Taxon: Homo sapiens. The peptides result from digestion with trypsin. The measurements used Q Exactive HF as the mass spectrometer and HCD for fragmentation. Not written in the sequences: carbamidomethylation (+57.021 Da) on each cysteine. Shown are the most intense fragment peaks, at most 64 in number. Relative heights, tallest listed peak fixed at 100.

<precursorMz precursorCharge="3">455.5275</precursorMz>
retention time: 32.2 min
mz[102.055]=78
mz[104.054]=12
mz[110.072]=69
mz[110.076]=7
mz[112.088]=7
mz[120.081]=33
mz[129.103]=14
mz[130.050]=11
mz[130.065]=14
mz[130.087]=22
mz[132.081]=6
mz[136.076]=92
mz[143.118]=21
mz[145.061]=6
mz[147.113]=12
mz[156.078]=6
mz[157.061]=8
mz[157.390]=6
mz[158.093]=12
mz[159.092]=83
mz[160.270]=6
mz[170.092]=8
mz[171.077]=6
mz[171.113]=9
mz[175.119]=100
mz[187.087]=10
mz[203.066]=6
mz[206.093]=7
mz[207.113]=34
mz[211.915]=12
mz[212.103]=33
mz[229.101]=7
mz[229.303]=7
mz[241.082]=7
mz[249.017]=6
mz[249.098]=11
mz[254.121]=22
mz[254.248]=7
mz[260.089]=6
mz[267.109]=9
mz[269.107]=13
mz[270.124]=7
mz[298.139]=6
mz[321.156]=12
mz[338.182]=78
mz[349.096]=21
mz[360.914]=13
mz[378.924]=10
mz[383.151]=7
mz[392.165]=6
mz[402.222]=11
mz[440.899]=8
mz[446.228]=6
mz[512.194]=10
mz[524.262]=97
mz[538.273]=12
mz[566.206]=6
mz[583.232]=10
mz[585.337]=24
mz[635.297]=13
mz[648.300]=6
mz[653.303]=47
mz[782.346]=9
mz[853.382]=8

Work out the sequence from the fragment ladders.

From precursor m/z 455.5275 and charge 3+, the neutral mass comes to 1363.561 Da.

With water plus a proton (19.018) as the starting point, the y ladder from the C-terminus reads:
y1 175.119: +156.101 = R
y2 338.182: +163.063 = Y
y3 524.262: +186.080 = W
y4 653.303: +129.041 = E
y5 782.346: +129.043 = E
y6 853.382: +71.036 = A
Last y ion to whole peptide (MH+): 511.19 = a gap (residues unknown)

b fragments, read from the N-terminus, starting with one proton (1.007):
b 383.151: +382.144 = a gap (residues unknown)
b 512.194: +129.043 = E
b 583.232: +71.038 = A

These steps get as far as [382.144 Da]EAEEWYR, leaving the gaps open.

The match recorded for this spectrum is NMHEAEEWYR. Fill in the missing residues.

382.144 Da is NMH, whose residues add up to 382.142.
Total: 1363.562 Da calculated, 1363.561 Da from the precursor.

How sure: confident, 99%
Labelled peaks: [(102.06, "immonium E"), (104.05, "immonium M"), (110.07, "immonium H"), (112.09, "immonium R-NH3"), (136.08, "immonium Y"), (158.09, "y1-NH3"), (159.09, "immonium W"), (175.12, "y1"), (249.10, "internal HE-H2O"), (254.12, "y3-NH3(2+)"), (267.11, "internal HE"), (269.11, "internal MH"), (321.16, "y2-NH3"), (338.18, "y2"), (383.15, "b3"), (512.19, "b4"), (524.26, "y3"), (566.21, "b5-NH3"), (583.23, "b5"), (635.30, "y4-H2O"), (653.30, "y4"), (782.35, "y5"), (853.38, "y6")]